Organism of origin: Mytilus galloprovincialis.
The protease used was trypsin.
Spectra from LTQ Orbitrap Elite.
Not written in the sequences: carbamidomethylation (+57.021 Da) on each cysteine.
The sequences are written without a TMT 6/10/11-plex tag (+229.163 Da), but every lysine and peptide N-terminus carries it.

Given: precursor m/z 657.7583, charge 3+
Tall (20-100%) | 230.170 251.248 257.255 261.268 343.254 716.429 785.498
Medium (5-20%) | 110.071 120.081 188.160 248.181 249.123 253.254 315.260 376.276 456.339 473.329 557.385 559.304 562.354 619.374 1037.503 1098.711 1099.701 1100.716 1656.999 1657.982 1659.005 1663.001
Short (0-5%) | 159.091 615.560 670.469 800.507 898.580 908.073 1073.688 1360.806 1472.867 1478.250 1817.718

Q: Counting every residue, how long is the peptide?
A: It contains 11 residues.

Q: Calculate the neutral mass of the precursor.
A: Subtract 1.00728 from the m/z and multiply the result by 3: 1970.253 Da.

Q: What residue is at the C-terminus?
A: Lysine, written K.

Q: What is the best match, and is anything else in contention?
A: ILTIDIKPGWK 99%

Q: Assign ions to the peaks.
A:
159.091	immonium W
230.170	intact tag
315.260	a1
343.254	b1
376.276	y1
456.339	b2
557.385	b3
562.354	y2
619.374	y3
670.469	b4
716.429	y4
785.498	b5
898.580	b6
1073.688	y5

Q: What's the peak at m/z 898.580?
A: m/z 898.580 is assigned as b6, that is, the first 6 residues (ILTIDI), charge 1+.

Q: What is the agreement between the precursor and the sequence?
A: The error is -0.3 ppm relative to the theoretical m/z of 657.7585.

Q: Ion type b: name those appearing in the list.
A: b1, b2, b3, b4, b5 and b6.